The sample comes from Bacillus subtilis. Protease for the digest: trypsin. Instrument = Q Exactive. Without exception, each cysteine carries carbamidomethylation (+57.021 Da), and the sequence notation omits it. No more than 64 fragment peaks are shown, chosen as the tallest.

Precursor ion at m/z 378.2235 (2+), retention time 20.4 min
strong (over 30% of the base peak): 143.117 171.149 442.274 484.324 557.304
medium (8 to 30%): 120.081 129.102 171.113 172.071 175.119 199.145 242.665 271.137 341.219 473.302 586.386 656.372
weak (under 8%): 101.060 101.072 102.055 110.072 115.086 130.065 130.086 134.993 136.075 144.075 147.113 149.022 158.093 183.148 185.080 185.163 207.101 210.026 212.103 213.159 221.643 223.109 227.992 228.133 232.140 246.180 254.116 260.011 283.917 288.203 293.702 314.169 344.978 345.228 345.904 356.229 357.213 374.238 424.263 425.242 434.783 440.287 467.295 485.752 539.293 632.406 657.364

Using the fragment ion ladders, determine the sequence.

A precursor at m/z 378.2235 with charge 2+ means a neutral mass of 754.432 Da.

y series, C-terminal residue first, counted from water plus a proton (19.018):
y1 175.119: +156.101 = R
y2 232.140: +57.021 = G
y3 345.228: +113.088 = L/I
y4 442.274: +97.046 = P
y5 557.304: +115.030 = D
y6 656.372: +99.068 = V
What is left from the last y ion to MH+: 99.07 = V

b ladder as read from the N-terminus, with a proton (1.007) as the base:
b2 199.145: +198.138 = tentatively V + V
b3 314.169: +115.024 = D

The spectrum matches VVDPLGR, whose calculated mass is 754.434 Da. Caveat: nothing in these steps tells L from I.

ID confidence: very high
Fragment matches: int LG-CO (143.117), y1-NH3 (158.093), int LG (171.113), a2 (171.149), y1 (175.119), b2 (199.145), y4^2+ (221.643), y2 (232.140), b3 (314.169), y3 (345.228), y4-NH3 (425.242), y4 (442.274), y5-H2O (539.293), y5 (557.304), y6 (656.372)